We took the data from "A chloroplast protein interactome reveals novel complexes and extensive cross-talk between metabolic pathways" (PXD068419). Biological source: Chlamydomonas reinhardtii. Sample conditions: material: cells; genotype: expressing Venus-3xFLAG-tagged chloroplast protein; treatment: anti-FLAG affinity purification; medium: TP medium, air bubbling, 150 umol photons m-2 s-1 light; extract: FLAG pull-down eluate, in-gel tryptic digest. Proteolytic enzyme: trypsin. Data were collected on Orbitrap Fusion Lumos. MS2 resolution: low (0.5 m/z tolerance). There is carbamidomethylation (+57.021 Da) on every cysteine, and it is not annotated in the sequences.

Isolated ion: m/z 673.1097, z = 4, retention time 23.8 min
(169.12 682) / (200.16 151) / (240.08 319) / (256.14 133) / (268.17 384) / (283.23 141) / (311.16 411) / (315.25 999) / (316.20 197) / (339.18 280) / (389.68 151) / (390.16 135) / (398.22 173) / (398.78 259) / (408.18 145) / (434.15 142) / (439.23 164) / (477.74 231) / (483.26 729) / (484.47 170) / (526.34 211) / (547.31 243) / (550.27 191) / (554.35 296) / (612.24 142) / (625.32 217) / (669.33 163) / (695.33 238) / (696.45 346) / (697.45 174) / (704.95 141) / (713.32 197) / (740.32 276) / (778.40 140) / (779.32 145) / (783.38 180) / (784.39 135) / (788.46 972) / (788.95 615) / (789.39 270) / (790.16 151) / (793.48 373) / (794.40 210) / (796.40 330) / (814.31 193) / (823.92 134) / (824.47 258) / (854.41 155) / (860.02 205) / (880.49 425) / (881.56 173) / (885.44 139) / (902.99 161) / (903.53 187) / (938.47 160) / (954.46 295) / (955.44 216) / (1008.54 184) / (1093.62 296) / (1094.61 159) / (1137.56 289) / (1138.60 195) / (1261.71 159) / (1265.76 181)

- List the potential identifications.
  APVAASDTTASAAPAAAKEKSPAAAPAPAK (prob. 99%)

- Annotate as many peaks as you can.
  y3 (315.25), y17^2+ (788.46), y5 (483.26), b2 (169.12), y10 (880.49), b3 (268.17), y9 (793.48), y8 (696.45), b9-H2O (796.40), a3 (240.08), y6 (554.35), b11-H2O (954.46), y12 (1137.56), b4 (339.18), b8-H2O (695.33), y7 (625.32), b11-H2O M+1 (955.44), y9 M+1 (794.40), b8 (713.32), y12 M+1 (1138.60), b9 (814.31), y11 (1008.54), y13 (1265.76), y8 M+1 (697.45), y10 M+1 (881.56), y20^2+ (902.99), y21^2+ (938.47), y2-H2O (200.16), b7 (612.24), b10 (885.44), y18^2+ (823.92)

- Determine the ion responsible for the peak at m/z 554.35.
  m/z 554.35 represents y6, namely the last 6 residues (APAPAK), charge 1+.

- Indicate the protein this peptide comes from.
  Rhodanese domain-containing protein (CHLRE_05g247450v5, A0A2K3DS48), residues 790 to 819.

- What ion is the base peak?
  m/z 315.25 is y3: the last 3 residues (PAK), charge 1+.